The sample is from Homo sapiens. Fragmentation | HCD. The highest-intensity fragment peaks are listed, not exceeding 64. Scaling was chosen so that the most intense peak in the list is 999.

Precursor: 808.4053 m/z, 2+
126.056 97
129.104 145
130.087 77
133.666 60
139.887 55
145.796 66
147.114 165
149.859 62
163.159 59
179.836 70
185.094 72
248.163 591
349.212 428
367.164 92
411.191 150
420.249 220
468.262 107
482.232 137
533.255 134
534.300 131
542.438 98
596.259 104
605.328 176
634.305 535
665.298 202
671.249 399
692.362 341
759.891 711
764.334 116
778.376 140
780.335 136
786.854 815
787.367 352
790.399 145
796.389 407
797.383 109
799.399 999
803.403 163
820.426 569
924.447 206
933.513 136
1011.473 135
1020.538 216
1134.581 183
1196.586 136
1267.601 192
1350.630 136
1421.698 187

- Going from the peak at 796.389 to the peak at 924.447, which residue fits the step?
  For a gap of 128.058, the match is glutamine (Q), with residue mass 128.059.

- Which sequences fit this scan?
  PPSEANSIQSANATTK, probability 99%

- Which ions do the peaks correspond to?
  y1+ (147.114), y2+ (248.163), y3+ (349.212), y4+ (420.249), y5+ (534.300), y6+ (605.328), y7+ (692.362), y8+ (820.426), y9+ (933.513), y10+ (1020.538), y11+ (1134.581), y14+ (1421.698), y15++ (759.891), b4+ (411.191), b5+ (482.232), b8+ (796.389), b9+ (924.447), b10+ (1011.473), b13+ (1267.601), y1-H2O+ (129.104), y1-NH3+ (130.087), y8-NH3+ (803.403), b7-H2O+ (665.298), b8-H2O+ (778.376), b14-H2O+ (1350.630), precursor-H2O++ (799.399), int(PS) (185.094)

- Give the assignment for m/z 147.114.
  m/z 147.114 is assigned as y1+, that is, the last residue (K), charge 1+.